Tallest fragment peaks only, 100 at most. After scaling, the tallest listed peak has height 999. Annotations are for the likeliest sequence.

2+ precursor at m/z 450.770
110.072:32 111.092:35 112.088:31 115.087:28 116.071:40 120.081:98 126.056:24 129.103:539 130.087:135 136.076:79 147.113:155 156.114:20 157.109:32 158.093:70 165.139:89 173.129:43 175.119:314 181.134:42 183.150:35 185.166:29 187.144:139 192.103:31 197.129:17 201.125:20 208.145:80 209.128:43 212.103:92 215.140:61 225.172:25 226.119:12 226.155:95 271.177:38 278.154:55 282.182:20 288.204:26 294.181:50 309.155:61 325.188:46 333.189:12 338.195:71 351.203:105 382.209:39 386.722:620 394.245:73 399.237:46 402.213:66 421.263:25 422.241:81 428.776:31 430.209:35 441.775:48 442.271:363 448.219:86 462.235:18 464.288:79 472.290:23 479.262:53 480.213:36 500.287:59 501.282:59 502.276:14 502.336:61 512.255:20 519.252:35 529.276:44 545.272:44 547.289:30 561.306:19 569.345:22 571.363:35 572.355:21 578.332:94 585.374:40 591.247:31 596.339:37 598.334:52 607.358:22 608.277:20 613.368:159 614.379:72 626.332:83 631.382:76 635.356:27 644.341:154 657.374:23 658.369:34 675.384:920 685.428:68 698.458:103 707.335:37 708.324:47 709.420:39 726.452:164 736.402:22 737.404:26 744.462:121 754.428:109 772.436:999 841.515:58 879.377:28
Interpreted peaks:
147.113 → y1 +K
294.181 → y2 +F
351.203 → y3 +G
464.288 → y4 +I
578.332 → y5 +N
675.384 → y6 +P
338.195 → y6++
772.436 → y7 +P
386.722 → y7++
226.155 → b2 +KP
607.358 → b6
754.428 → b7 +F
129.103 → y1-H2O
130.087 → y1-NH3
561.306 → y5-NH3
208.145 → b2-H2O
209.128 → b2-NH3
737.404 → b7-NH3
212.103 → internal PN
309.155 → internal PPN
325.188 → internal PNI
382.209 → internal PNIG
422.241 → internal PPNI
479.262 → internal PPNIG
529.276 → internal PNIGF
626.332 → internal PPNIGF
120.081 → imm(F)
Candidate: KPPNIGFK
Confidence in the match: almost certain
Molecular formula: C43H69N11O10
Monoisotopic mass: 899.5229 Da
Explained intensity: 54%
Backbone bonds with an ion: 7 of 7
From protein: Developmentally-regulated GTP-binding protein 1 (DRG1, Q9Y295)
Position in protein: 175-182
Precursor neutral mass: 899.525 Da
Residues whose order the peaks leave open: none

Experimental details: Sample organism: Homo sapiens. Fragmentation was done with HCD.